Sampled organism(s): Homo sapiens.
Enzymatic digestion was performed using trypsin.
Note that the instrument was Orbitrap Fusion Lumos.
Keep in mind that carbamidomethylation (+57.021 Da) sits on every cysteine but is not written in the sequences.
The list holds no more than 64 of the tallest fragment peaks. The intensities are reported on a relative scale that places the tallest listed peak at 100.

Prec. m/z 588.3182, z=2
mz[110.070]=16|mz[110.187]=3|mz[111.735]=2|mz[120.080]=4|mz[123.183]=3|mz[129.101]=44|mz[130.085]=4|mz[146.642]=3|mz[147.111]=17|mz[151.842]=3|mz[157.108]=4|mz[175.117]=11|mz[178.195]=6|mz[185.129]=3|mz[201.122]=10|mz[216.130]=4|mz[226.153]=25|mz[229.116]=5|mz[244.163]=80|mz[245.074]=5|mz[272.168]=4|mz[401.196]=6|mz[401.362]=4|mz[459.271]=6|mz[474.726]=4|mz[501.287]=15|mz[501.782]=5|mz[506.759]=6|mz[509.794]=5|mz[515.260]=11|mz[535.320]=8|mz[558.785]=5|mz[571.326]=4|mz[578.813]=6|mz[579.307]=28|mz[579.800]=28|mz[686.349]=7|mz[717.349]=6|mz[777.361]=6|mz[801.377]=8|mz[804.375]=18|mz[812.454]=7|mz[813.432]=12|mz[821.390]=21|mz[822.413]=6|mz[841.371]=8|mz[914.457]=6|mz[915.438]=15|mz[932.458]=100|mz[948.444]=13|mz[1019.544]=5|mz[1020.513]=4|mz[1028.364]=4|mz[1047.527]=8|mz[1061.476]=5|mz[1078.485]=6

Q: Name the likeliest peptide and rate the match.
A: RPWNYSKPK (0.99)

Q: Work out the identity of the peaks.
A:
129.101,y1-H2O
130.085,y1-NH3
147.111,y1
216.130,int SK
226.153,y2-H2O
244.163,y2
506.759,b8-NH3²⁺
515.260,b8²⁺
579.307,precursor-H2O²⁺
579.800,precursor-NH3²⁺
717.349,b5
804.375,b6
914.457,b7-H2O
915.438,b7-NH3
932.458,b7
1019.544,y8

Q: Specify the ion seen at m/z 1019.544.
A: The signal at m/z 1019.544 is annotated y8: the last 8 residues (PWNYSKPK), charge 1+.

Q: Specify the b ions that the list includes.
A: b5, b6, b7 and b8.

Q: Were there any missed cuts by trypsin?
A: There are none.